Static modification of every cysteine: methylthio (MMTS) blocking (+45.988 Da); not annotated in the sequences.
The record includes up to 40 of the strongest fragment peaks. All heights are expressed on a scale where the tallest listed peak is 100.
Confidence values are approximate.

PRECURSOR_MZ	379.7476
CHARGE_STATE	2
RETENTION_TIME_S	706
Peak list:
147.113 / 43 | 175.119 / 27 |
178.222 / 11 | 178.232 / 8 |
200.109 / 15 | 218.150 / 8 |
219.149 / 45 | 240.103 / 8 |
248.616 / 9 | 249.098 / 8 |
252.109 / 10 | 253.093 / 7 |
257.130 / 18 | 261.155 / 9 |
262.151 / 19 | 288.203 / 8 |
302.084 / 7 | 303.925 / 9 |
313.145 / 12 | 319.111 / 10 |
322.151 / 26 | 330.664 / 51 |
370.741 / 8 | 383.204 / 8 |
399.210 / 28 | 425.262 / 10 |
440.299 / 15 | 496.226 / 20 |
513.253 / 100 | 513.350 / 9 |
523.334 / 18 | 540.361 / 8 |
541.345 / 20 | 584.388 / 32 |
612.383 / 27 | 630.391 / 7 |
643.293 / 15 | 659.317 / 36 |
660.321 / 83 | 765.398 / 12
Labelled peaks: y1 (147.113), y2 (218.150), precursor-H2O 2+ (370.741), b4 (440.299), a5 (513.350), b5-H2O (523.334), b5 (541.345), a6 (584.388), b6 (612.383)
Best hit: RIVATAK, highly likely
Mods: none; Theoretical neutral mass: 757.4810 Da; Error: -0.5 ppm; Matched intensity: 22%; Bond coverage: 3 of 6; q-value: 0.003; Order not shown by the fragments: R1-A4

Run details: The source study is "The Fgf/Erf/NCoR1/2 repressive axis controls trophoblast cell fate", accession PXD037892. Sample from Mus musculus. The proteins had been digested by trypsin. How were the ions fragmented? By HCD.